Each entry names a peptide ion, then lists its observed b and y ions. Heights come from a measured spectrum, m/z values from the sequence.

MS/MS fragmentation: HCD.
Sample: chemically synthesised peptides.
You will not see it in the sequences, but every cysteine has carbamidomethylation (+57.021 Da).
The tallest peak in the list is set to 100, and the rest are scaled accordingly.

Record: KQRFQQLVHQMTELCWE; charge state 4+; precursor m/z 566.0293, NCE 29
148.060|100 (y1)
334.140|36 (y2)
431.911|4 (b10³⁺)
465.269|3 (b7²⁺)
475.591|4 (b11³⁺)
494.170|3 (y3)
509.273|12 (b12³⁺)
552.288|78 (b13³⁺)
583.333|9 (b9²⁺)
589.982|38 (b14³⁺)
643.326|9 (b15³⁺)
647.362|12 (b10²⁺)
705.352|3 (b16³⁺)
712.883|14 (b11²⁺)
763.406|10 (b12²⁺)
827.928|80 (b13²⁺)
884.470|94 (b14²⁺)
964.485|26 (b15²⁺)
1028.600|4 (b8)

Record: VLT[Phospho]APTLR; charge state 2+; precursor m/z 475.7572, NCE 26
175.119|5 (y1)
213.160|41 (b2)
243.655|15 (y4²⁺)
279.174|2 (y5²⁺)
288.203|2 (y2)
389.251|2 (y3)
394.174|11 (b3)
426.223|19 (y7²⁺)
465.211|1 (b4)
486.303|100 (y4)
557.341|41 (y5)
738.355|24 (y6)
851.439|5 (y7)

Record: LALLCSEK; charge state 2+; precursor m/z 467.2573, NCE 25
147.113|1 (y1)
185.128|48 (b2)
298.213|12 (b3)
363.187|4 (y3)
375.197|17 (y6²⁺)
410.715|1 (y7²⁺)
411.297|1 (b4)
523.218|26 (y4)
636.302|42 (y5)
749.386|100 (y6)
820.423|45 (y7)

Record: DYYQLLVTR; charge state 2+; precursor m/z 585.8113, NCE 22
175.119|10 (y1)
276.167|41 (y2)
279.098|79 (b2)
365.235|4 (y6²⁺)
375.235|66 (y3)
442.161|33 (b3)
446.766|83 (y7²⁺)
488.319|88 (y4)
528.298|5 (y8²⁺)
570.219|30 (b4)
601.403|99 (y5)
683.304|41 (b5)
729.462|97 (y6)
796.388|23 (b6)
892.525|100 (y7)
895.456|11 (b7)
996.504|2 (b8)

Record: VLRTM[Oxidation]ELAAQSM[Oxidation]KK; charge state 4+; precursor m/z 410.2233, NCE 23
147.113|1 (y1)
185.134|1 (b3²⁺)
213.160|3 (b2)
309.176|2 (b5²⁺)
354.689|4 (y6²⁺)
373.697|3 (b6²⁺)
390.208|13 (y7²⁺)
430.239|2 (b7²⁺)
446.750|5 (y8²⁺)
465.758|2 (b8²⁺)
475.911|44 (y12³⁺)
509.275|5 (y4)
511.271|4 (y9²⁺)
513.606|100 (y13³⁺)
635.312|1 (y11²⁺)
637.334|3 (y5)
708.371|3 (y6)
746.387|2 (b6)
779.408|3 (y7)

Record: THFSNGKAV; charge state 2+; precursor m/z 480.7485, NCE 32
118.086|15 (y1)
189.123|19 (y2)
239.114|100 (b2)
317.218|6 (y3)
374.240|6 (y4)
386.182|30 (b3)
422.209|13 (b8²⁺)
430.225|17 (y8²⁺)
473.214|4 (b4)
488.283|5 (y5)
575.315|14 (y6)
644.279|13 (b6)
722.383|31 (y7)
772.374|6 (b7)

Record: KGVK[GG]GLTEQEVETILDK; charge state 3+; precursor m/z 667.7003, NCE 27
147.113|19 (y1)
262.140|33 (y2)
285.192|14 (b3)
375.224|23 (y3)
399.745|13 (b7²⁺)
464.267|15 (b8²⁺)
488.308|14 (y4)
527.330|23 (b4)
528.296|31 (b9²⁺)
537.787|12 (y9²⁺)
589.356|39 (y5)
592.817|53 (b10²⁺)
642.351|28 (b11²⁺)
697.436|55 (b6)
706.873|12 (b12²⁺)
718.398|97 (y6)
757.396|16 (b13²⁺)
798.483|43 (b7)
817.467|100 (y7)
927.526|39 (b8)
946.509|74 (y8)
1055.584|16 (b9)
1074.568|31 (y9)
1184.627|12 (b10)
1203.610|12 (y10)

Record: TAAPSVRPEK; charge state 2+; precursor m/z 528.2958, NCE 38
147.113|7 (y1)
173.092|84 (b2)
244.129|10 (b3)
358.208|2 (y6²⁺)
373.208|5 (y3)
406.735|66 (y7²⁺)
442.253|8 (y8²⁺)
529.309|6 (y4)
628.378|11 (y5)
715.410|54 (y6)
812.462|100 (y7)
883.500|28 (y8)
954.537|3 (y9)

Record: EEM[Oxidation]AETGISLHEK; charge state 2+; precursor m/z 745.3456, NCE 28
147.113|12 (y1)
259.092|10 (b2)
276.155|14 (y2)
406.128|18 (b3)
413.214|32 (y3)
477.165|10 (b4)
526.298|13 (y4)
606.208|12 (b5)
613.330|62 (y5)
616.303|39 (y11²⁺)
680.824|7 (y12²⁺)
707.255|2 (b6)
726.414|10 (y6)
783.436|62 (y7)
877.361|3 (b8)
884.484|100 (y8)
1013.526|52 (y9)
1084.563|52 (y10)
1214.536|3 (b11)
1231.599|12 (y11)

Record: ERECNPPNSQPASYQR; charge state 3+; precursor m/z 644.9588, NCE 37
175.119|7 (y1)
286.151|6 (b2)
303.178|2 (y2)
345.137|3 (b5²⁺)
361.185|10 (y6²⁺)
393.664|4 (b6²⁺)
415.194|2 (b3)
442.190|2 (b7²⁺)
466.241|4 (y3)
499.211|2 (b8²⁺)
542.727|2 (b9²⁺)
553.273|16 (y4)
574.278|1 (y10²⁺)
575.224|7 (b4)
622.805|7 (y11²⁺)
624.310|17 (y5)
689.267|77 (b5)
721.363|100 (y6)
786.320|4 (b6)
849.421|5 (y7)
936.453|8 (y8)
997.416|6 (b8)
1050.496|4 (y9)
1084.448|3 (b9)
1147.549|5 (y10)
1212.506|3 (b10)